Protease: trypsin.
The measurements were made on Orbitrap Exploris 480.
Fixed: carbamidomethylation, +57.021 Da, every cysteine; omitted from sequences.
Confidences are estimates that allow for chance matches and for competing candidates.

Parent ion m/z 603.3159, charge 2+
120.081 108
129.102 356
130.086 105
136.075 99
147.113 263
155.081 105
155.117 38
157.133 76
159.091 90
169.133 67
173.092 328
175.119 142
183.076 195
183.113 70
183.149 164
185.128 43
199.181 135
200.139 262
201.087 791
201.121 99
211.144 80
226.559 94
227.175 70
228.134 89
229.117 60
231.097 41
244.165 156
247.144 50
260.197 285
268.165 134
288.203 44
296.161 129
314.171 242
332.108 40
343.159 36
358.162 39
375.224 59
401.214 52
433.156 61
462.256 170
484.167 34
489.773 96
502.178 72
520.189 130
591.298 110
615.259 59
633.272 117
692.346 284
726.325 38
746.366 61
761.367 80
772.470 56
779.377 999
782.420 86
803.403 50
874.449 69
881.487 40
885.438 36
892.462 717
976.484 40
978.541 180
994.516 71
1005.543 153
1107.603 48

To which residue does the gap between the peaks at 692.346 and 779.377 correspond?
The gap comes to 87.031. The residue that fits is serine (S), residue mass 87.032.

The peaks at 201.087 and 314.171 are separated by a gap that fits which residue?
The match is leucine or isoleucine (L/I): gap 113.084, residue mass 113.084.

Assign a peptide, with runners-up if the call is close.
{"EAILSTESDIK": "confident"}

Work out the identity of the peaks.
| m/z | ion |
|---|---|
| 129.102 | y1-H2O+ |
| 130.086 | y1-NH3+ |
| 147.113 | y1+ |
| 157.133 | int. AI-CO |
| 173.092 | a2+ |
| 183.076 | b2-H2O+ |
| 183.113 | int. LS-H2O |
| 185.128 | int. AI |
| 199.181 | int. IL-CO |
| 201.087 | b2+ |
| 201.121 | int. LS |
| 227.175 | int. IL |
| 229.117 | int. DI |
| 231.097 | int. TE |
| 260.197 | y2+ |
| 296.161 | b3-H2O+ |
| 314.171 | b3+ |
| 332.108 | int. ESD |
| 375.224 | y3+ |
| 433.156 | int. TESD |
| 462.256 | y4+ |
| 591.298 | y5+ |
| 692.346 | y6+ |
| 761.367 | y7-H2O+ |
| 779.377 | y7+ |
| 874.449 | y8-H2O+ |
| 892.462 | y8+ |
| 1005.543 | y9+ |